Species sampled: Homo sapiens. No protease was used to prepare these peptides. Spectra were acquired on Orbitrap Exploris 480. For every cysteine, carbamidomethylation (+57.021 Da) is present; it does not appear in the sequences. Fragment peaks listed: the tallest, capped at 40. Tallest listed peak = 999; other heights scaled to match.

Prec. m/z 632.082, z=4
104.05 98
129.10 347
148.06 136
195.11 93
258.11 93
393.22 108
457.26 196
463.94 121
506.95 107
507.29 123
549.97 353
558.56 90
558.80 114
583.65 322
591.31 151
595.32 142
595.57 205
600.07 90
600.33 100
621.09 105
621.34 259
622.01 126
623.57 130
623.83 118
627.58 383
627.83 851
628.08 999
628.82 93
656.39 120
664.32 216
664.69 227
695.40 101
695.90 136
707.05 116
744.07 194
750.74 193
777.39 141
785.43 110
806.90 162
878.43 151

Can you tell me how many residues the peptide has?
A total of 21 residues.

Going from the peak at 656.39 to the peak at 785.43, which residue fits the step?
They sit 129.04 apart, and that matches glutamate (E) (residue mass 129.04).

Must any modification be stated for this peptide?
The answer is no.

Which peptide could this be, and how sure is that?
SRQVGKEKGKYKEETIEKMQE
Assignment confidence: 99%
Other contenders: none in contention

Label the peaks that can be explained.
ion	m/z
precursor-NH3++++ M+1	628.08
precursor-NH3++++	627.83
precursor-H2O++++	627.58
b14+++	549.97
b15+++	583.65
b16+++	621.34
b8++	457.26
b19+++	750.74
y13++	806.90
y7+	878.43
y6+	777.39
y1+	148.06
b12++ M+1	695.90
b13+++ M+1	507.29
b12+++	463.94
b6+	656.39
b18+++	707.05
b7+	785.43
b7++	393.22
b13+++	506.95
b12++	695.40
immonium M	104.05
y2-H2O+	258.11